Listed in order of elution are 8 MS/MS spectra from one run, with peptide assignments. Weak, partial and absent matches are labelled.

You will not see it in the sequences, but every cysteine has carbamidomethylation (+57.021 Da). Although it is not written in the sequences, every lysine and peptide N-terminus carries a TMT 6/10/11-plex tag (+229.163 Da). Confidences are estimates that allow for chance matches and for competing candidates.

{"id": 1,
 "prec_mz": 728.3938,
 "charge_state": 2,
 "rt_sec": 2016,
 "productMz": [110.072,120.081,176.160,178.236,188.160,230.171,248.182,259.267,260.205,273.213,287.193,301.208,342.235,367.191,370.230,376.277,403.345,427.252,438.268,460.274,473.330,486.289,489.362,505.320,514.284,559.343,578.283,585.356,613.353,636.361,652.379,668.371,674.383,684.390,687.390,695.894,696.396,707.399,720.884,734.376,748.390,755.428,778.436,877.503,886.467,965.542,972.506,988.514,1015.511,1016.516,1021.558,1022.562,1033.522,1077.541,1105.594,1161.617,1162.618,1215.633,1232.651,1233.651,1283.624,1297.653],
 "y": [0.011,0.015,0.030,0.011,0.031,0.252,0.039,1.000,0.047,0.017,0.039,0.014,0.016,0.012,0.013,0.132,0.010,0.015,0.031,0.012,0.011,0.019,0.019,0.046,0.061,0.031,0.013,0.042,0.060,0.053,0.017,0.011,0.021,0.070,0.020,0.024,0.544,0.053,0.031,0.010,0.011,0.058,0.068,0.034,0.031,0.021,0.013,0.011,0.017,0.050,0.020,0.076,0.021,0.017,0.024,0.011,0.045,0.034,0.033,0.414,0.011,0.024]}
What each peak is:
mz,ion
376.277,y1 +K
505.320,y2 +E
636.361,y3 +M
707.399,y4 +A
778.436,y5 +A
877.503,y6 +V
1021.558,y8 +GS
287.193,b1 +G
578.283,b4 +M[Oxidation]GS
748.390,b6 +VA
370.230,b2-CH4SO
427.252,b3-CH4SO
514.284,b4-CH4SO
613.353,b5-CH4SO
684.390,b6-CH4SO
755.428,b7-CH4SO
886.467,b8-CH4SO
1015.511,b9-CH4SO
695.894,p-CH4SO++
230.171,tag ion
696.396,p-CH4SO++ iso1
1016.516,b9-CH4SO iso1
1022.562,y8 iso1
Putative peptide: GM[Oxidation]GSVAAMEK isolated at M+1 - probable, 90%
Elemental formula: C55[13C]8H109N13[15N]2O19S2

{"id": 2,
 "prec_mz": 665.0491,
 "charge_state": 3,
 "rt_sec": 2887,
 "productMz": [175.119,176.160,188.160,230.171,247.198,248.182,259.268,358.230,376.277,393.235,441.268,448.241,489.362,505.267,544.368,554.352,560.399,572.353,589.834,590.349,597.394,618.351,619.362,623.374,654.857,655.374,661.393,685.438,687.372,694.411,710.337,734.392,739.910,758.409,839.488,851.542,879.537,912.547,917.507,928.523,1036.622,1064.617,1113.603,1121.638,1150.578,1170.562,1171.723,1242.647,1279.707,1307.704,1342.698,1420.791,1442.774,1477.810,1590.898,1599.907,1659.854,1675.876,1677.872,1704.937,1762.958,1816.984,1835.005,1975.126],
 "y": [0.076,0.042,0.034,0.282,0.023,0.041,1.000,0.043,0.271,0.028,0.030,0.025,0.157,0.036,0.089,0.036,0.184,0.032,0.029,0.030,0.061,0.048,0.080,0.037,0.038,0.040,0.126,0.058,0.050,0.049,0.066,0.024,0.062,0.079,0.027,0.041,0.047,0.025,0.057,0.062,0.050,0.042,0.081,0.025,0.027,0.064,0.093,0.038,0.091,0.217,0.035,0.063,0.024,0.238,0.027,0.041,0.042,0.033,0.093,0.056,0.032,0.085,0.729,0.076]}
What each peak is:
mz,ion
175.119,y1 +R
572.353,y5
685.438,y6 +L
928.523,y9 +GGE
1113.603,y11 +GQ
1242.647,y12 +E
1599.907,y13 +K
393.235,b1 +Y
879.537,b3 +KE
1064.617,b5 +GQ
1121.638,b6 +G
589.834,b7++ +G
1307.704,b8 +E
1420.791,b9 +L
1477.810,b10 +G
1590.898,b11 +I
1704.937,b12 +N
851.542,a3
1036.622,a5
1279.707,a8
230.171,tag ion
Putative peptide: YKEGQGGELGINIR isolated at M+1 - secure, 99%
Elemental formula: C82[13C]8H148N22[15N]2O26

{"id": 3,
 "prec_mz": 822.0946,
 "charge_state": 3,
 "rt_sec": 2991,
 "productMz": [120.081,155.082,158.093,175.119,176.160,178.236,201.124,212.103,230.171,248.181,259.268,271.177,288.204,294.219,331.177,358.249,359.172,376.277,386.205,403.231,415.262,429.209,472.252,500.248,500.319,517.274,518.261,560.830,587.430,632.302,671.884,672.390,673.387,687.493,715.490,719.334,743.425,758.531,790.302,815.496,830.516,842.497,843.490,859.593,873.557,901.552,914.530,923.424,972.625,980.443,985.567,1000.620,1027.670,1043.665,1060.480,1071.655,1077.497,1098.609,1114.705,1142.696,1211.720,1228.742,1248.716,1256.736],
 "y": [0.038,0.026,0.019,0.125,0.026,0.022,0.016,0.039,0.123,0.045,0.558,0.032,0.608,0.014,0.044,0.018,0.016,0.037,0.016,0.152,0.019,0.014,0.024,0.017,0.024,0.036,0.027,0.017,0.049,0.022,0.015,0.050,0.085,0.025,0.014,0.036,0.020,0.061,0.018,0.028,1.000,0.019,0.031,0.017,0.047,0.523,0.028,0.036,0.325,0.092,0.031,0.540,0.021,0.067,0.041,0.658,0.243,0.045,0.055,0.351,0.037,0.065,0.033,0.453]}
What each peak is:
mz,ion
175.119,y1 +R
288.204,y2 +I
403.231,y3 +D
518.261,y4 +N[Deamidated]
632.302,y5 +N
719.334,y6 +S
923.424,y8 +GF
980.443,y9 +G
1077.497,y10 +P
587.430,b1 +K
294.219,b1++
715.490,b2 +Q
358.249,b2++
830.516,b3 +D
901.552,b4 +A
1000.620,b5 +V
1071.655,b6 +A
1142.696,b7 +A
1256.736,b8 +N
158.093,y1-NH3
271.177,y2-NH3
386.205,y3-NH3
500.248,y4-H2O
1060.480,y10-NH3
687.493,a2
873.557,a4
972.625,a5
1043.665,a6
1114.705,a7
1228.742,a8
155.082,int(PG)
212.103,int(PGG)
359.172,int(PGGF)
120.081,imm(F)
230.171,tag ion
Putative peptide: KQDAVAANMPGGFSNN[Deamidated]DIR - uncertain, 50%; alternatively KQDAVAANMPGGFSN[Deamidated]NDIR - uncertain, 45%

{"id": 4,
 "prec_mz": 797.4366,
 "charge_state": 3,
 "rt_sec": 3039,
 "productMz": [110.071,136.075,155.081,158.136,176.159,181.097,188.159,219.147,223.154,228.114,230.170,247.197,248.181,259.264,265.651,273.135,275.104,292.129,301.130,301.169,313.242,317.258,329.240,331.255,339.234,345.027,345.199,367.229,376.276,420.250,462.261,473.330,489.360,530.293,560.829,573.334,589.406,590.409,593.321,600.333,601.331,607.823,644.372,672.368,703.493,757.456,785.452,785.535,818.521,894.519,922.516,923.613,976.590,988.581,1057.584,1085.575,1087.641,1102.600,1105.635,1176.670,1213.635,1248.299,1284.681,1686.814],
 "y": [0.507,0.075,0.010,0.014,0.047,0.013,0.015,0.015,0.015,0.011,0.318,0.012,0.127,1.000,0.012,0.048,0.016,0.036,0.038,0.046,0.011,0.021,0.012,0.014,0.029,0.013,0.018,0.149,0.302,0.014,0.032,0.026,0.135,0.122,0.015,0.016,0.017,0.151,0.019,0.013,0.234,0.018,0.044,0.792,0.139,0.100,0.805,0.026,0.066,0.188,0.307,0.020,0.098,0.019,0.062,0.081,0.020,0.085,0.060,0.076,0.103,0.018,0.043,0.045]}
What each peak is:
mz,ion
376.276,y1 +K
489.360,y2 +I
590.409,y3 +T
703.493,y4 +L
818.521,y5 +D
976.590,y7 +GT
1105.635,y8 +E
1176.670,y9 +A
367.229,b1 +H
530.293,b2 +Y
265.651,b2++
601.331,b3 +A
301.169,b3++
672.368,b4 +A
785.452,b5 +L
922.516,b6 +H
1085.575,b7 +Y
1213.635,b8 +Q
1284.681,b9 +A
1686.814,b13
339.234,a1
573.334,a3
644.372,a4
757.456,a5
894.519,a6
1057.584,a7
273.135,int(HY-CO)
292.129,int(YQ)
301.130,int(HY)
110.071,imm(H)
136.075,imm(Y)
230.170,tag ion
Putative peptide: HYAALHYQAEGTDLTIK isolated at M+1 - secure, 99%
Elemental formula: C103[13C]8H171N25[15N]2O31

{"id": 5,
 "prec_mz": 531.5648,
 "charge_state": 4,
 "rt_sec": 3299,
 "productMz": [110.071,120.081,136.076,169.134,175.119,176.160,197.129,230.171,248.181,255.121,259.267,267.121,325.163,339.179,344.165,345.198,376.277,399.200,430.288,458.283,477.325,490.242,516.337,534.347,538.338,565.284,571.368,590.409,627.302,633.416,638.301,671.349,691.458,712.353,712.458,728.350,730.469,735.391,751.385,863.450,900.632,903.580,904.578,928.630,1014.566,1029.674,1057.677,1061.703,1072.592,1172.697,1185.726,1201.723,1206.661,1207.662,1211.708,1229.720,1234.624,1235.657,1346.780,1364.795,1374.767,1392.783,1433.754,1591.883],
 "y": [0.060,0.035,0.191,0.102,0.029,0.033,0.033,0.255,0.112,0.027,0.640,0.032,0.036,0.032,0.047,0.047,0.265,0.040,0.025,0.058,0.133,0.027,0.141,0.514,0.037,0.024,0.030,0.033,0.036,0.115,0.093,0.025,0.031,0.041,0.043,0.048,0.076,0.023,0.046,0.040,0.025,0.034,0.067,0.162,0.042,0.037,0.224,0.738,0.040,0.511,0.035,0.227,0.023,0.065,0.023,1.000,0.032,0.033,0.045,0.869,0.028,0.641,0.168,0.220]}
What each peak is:
mz,ion
376.277,y1 +K
477.325,y2 +T
534.347,y3 +G
633.416,y4 +V
730.469,y5 +P
345.198,b1 +D
458.283,b2 +I
571.368,b3 +L
928.630,b4 +K
1057.677,b5 +E
1172.697,b6 +D
1229.720,b7 +G
1392.783,b8 +Y
516.337,y3-H2O
712.458,y5-H2O
1211.708,b7-H2O
1374.767,b8-H2O
430.288,a2
900.632,a4
1029.674,a5
1201.723,a7
1364.795,a8
169.134,int(PV-CO)
197.129,int(PV)
136.076,imm(Y)
230.171,tag ion
Putative peptide: DILKEDGYPVGTK isolated at M+1 - secure, 99%
Elemental formula: C88[13C]12H163N18[15N]3O28

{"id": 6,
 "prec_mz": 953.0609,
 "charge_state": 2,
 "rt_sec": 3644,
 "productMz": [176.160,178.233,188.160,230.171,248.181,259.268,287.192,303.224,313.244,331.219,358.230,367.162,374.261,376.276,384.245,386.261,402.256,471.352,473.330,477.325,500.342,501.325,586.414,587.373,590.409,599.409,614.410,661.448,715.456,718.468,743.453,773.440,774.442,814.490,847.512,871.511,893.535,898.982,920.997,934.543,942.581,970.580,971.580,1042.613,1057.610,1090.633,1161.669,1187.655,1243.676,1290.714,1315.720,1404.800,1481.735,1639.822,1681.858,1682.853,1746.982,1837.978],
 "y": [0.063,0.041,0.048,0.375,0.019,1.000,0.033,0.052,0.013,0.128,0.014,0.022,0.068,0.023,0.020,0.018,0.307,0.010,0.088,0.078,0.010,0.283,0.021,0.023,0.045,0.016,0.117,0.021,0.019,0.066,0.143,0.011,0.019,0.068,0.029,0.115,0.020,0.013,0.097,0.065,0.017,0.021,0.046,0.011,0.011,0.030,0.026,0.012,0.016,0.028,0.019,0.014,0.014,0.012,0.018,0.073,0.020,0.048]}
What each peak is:
mz,ion
477.325,y2 +KT
590.409,y3 +L
661.448,y4 +A
718.468,y5 +G
847.512,y6 +E
934.543,y7 +S
1090.633,y9 +GV
1161.669,y10 +A
1290.714,y11 +E
331.219,b1 +T
402.256,b2 +A
501.325,b3 +V
614.410,b4 +I
743.453,b5 +E
814.490,b6 +A
871.511,b7 +G
970.580,b8 +V
1057.610,b9 +S
1243.676,b11 +EG
384.245,b2-H2O
303.224,a1
374.261,a2
473.330,a3
586.414,a4
715.456,a5
942.581,a8
471.352,int(LK)
599.409,int(GALK)
230.171,tag ion
971.580,b8 iso1
Putative peptide: TAVIEAGVSEGALKT isolated at M+1 - secure, 99%
Elemental formula: C78[13C]8H148N18[15N]2O27

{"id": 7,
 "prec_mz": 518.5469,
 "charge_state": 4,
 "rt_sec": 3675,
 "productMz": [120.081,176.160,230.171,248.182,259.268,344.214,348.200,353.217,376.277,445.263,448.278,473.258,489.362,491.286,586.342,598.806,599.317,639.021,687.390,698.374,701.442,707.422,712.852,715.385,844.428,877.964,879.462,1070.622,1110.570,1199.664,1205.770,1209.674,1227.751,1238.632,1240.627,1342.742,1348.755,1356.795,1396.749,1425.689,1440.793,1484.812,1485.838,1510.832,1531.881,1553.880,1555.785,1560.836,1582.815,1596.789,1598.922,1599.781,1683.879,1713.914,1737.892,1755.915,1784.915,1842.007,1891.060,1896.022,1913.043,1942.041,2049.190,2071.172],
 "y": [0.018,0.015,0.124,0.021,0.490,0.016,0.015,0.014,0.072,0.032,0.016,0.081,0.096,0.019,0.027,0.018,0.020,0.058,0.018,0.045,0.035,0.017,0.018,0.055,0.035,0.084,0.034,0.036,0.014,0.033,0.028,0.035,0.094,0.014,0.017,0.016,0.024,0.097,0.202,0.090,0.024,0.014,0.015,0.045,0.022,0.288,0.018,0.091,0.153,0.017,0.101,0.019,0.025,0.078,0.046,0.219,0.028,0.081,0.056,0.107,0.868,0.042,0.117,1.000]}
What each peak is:
mz,ion
376.277,y1 +K
489.362,y2 +I
1227.751,y6
1356.795,y7 +E
1485.838,y8 +E
1598.922,y9 +L
344.214,b2 +GG
473.258,b3 +E
586.342,b4 +L
715.385,b5 +E
844.428,b6 +E
1348.755,b8 +FK
1582.815,b10 +PD[Cation:Na]
445.263,a3
687.390,a5
2071.172,p
120.081,imm(F)
230.171,tag ion
Putative peptide: GGELEEFKPDIK plus a sodium ion in place of a proton (+21.982 Da), site not determined - probable, 90%

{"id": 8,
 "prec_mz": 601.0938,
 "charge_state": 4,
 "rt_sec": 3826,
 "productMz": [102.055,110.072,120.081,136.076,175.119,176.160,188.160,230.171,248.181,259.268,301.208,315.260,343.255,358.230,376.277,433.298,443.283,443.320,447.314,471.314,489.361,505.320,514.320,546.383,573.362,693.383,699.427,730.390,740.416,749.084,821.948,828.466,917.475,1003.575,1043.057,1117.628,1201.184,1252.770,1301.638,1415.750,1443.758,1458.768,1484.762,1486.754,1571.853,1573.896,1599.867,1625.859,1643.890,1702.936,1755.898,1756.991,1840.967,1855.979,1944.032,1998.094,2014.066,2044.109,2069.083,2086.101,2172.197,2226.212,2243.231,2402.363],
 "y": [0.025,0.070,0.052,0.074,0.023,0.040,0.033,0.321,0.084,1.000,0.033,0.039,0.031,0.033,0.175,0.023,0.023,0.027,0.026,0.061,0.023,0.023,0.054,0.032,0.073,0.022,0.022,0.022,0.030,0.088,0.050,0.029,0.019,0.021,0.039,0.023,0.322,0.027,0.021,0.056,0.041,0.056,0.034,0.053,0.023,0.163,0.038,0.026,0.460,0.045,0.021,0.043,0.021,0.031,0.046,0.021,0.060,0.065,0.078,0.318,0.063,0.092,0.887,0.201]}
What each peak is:
mz,ion
376.277,y1 +K
489.361,y2 +I
546.383,y3 +G
1252.770,y7
1573.896,y10 +GIE[Cation:Na]
1702.936,y11 +E
301.208,b1 +A
358.230,b2 +G
471.314,b3 +I
699.427,b5 +EV
828.466,b6 +E
1855.979,b13
443.320,a3
1201.184,p++
102.055,imm(E)
136.076,imm(Y)
230.171,tag ion
Putative peptide: AGIEVEGIEYKGEGIK plus a sodium ion in place of a proton (+21.982 Da), site not determined - uncertain, 40%

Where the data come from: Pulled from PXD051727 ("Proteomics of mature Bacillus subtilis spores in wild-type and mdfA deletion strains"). Organism: Bacillus subtilis PY79. The sample was digested using trypsin. Instrument | Orbitrap Fusion.